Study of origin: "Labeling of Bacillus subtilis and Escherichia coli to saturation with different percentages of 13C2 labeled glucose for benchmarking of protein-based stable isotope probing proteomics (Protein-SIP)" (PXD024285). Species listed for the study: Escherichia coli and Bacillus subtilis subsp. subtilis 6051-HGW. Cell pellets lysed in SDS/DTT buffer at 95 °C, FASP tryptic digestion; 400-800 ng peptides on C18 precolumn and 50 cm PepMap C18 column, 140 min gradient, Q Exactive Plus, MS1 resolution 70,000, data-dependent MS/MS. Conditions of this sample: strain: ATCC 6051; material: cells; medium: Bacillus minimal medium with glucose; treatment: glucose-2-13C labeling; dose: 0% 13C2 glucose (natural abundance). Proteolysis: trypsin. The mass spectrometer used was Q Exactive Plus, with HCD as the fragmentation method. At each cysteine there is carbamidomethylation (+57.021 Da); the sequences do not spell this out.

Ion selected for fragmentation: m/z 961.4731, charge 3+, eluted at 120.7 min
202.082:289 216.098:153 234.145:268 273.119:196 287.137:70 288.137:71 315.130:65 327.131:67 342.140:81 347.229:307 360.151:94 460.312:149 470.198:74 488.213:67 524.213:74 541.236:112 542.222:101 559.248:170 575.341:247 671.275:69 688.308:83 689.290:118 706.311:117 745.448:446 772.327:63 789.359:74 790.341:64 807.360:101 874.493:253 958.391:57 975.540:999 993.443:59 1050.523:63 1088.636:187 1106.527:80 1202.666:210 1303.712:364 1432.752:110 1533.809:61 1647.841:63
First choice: SNASQAFTWLENTETNITEGIDILSK
Conf.: very high
Other contenders: none
Modifications: none
Chemical formula: C125H196N32O46
Theoretical neutral mass: 2881.3981 Da
Intensity explained: 89%
Bonds covered: 21 of 25
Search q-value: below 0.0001
Precursor neutral mass: 2881.397 Da
Residues the ladder does not order: S1-N2, N16-I17, G20-I21, S25-K26
Matched peaks:
202.082 289 b(2)
216.098 153 int. SQ
234.145 268 y(2)
273.119 196 b(3)
287.137 70 int. ASQ
288.137 71 unknown
315.130 65 unknown
327.131 67 unknown
342.140 81 b(4)-H2O
347.229 307 y(3)
360.151 94 b(4)
460.312 149 y(4)
470.198 74 b(5)-H2O
488.213 67 b(5)
524.213 74 unknown
541.236 112 b(6)-H2O
542.222 101 b(6)-NH3
559.248 170 b(6)
575.341 247 y(5)
671.275 69 unknown
688.308 83 b(7)-H2O
689.290 118 b(7)-NH3
706.311 117 b(7)
745.448 446 y(7)
772.327 63 unknown
789.359 74 b(8)-H2O
790.341 64 b(8)-NH3
807.360 101 b(8)
874.493 253 y(8)
958.391 57 unknown
975.540 999 y(9)
993.443 59 b(9)
1050.523 63 unknown
1088.636 187 unknown
1106.527 80 b(10)
1202.666 210 y(11)
1303.712 364 y(12)
1432.752 110 y(13)
1533.809 61 y(14)
1647.841 63 y(15)